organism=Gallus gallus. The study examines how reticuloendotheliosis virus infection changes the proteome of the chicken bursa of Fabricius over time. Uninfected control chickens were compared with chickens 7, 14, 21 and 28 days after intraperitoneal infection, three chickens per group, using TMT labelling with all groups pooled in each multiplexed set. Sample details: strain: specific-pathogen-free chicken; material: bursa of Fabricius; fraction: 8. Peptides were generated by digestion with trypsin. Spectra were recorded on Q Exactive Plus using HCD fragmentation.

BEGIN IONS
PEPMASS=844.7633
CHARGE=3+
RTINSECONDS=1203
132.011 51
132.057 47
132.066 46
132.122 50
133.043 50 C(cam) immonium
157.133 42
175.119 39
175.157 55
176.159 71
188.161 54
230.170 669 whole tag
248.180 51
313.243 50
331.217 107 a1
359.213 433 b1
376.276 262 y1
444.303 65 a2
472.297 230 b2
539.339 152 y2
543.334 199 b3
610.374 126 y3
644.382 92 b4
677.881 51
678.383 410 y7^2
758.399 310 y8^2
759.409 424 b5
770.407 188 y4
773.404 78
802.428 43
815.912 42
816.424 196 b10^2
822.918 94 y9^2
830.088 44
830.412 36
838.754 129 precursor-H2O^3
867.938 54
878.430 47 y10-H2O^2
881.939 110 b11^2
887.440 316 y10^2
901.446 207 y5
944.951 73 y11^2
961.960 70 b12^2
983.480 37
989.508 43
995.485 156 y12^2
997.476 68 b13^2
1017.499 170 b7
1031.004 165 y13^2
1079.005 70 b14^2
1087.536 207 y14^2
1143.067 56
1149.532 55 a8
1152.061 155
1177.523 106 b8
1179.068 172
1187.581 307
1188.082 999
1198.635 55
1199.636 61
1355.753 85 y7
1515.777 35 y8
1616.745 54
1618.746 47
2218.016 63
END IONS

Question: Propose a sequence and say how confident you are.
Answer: [TMT6plex]-ELATDEEC[Carbamidomethyl]PK[TMT6plex]MC[Carbamidomethyl]AYK[TMT6plex] (0.99)

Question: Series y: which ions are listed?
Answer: y1, y2, y3, y4, y5, y7, y8, y9, y10, y11, y12, y13 and y14.